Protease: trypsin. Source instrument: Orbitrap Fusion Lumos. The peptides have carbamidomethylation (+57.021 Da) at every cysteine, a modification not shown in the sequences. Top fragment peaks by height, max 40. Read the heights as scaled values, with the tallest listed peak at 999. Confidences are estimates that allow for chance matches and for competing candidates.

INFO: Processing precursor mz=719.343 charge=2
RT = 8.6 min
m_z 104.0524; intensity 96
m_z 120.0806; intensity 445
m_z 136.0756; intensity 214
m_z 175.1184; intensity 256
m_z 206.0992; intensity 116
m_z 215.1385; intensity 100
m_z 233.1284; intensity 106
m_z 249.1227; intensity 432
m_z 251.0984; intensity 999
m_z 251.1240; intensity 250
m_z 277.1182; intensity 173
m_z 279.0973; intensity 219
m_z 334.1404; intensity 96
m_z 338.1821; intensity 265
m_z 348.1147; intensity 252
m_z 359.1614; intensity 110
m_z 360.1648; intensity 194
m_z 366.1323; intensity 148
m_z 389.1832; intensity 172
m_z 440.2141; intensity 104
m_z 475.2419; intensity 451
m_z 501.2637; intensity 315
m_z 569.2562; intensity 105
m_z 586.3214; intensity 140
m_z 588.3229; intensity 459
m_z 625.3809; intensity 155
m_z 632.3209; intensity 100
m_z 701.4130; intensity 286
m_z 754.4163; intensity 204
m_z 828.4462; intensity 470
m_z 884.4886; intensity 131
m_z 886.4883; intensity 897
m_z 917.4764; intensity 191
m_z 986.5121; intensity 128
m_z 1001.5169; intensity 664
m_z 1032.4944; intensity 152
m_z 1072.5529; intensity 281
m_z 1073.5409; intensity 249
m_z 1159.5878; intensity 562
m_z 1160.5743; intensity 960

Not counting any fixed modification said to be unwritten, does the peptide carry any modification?
No, nothing to report.

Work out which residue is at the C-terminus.
R = arginine.

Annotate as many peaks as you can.
175.1184,y1 +R
338.1821,y2 +Y
475.2419,y3 +H
588.3229,y4 +L
701.4130,y5 +L
886.4883,y7 +GQ
1001.5169,y8 +D
501.2637,y8 2+
1072.5529,y9 +A
1159.5878,y10 +S
279.0973,b2 +DY
366.1323,b3 +S
348.1147,b3-H2O
136.0756,imm Y

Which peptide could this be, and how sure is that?
DYSADGQLLHYR
Confidence in the match: high